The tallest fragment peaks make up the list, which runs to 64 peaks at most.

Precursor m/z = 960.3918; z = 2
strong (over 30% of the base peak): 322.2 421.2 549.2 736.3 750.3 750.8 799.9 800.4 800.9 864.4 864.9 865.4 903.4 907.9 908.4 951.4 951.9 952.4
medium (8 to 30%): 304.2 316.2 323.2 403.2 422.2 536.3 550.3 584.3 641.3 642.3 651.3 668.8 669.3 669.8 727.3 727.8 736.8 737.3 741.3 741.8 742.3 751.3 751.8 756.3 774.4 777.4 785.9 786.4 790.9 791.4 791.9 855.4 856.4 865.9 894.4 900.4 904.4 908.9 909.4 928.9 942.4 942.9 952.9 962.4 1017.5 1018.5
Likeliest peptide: YM[+15.9949]HTPQENFDGYVESS
Certainty: confident
Lower-ranked matches: none in contention
Calculated monoisotopic mass: 1918.7680 Da; Precursor error: +0.6 ppm; Source protein: Dipeptidyl aminopeptidase B (DAP2, P18962); Precursor neutral mass: 1918.769 Da
What each peak is: b14(2+) at 864.4, b12(2+) at 750.3, b4 at 549.2, y4 at 421.2, b13(2+) at 799.9, b15(2+) at 907.9, precursor-H2O(2+) at 951.4, y8 or b7 at 903.4, y3 at 322.2, y3-H2O at 304.2, y7 or b6-H2O at 756.3, b6 at 774.4, y4-H2O at 403.2, y4 isotope at 422.2, y9 or b8 at 1017.5, y5 at 584.3, b4 isotope at 550.3, y6 at 641.3

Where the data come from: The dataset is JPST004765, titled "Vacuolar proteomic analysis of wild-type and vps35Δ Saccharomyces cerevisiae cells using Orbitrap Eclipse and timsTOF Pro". Biological source: Saccharomyces cerevisiae. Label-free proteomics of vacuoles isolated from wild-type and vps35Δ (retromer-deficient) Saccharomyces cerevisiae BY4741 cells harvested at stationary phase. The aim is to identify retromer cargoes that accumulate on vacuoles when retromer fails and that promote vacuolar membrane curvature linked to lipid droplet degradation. Experimental condition: strain: BY4741; material: isolated vacuoles; genotype: wild type; time: stationary phase. The protein sample was treated with trypsin for digestion. MS2 resolution: low (0.5 m/z tolerance).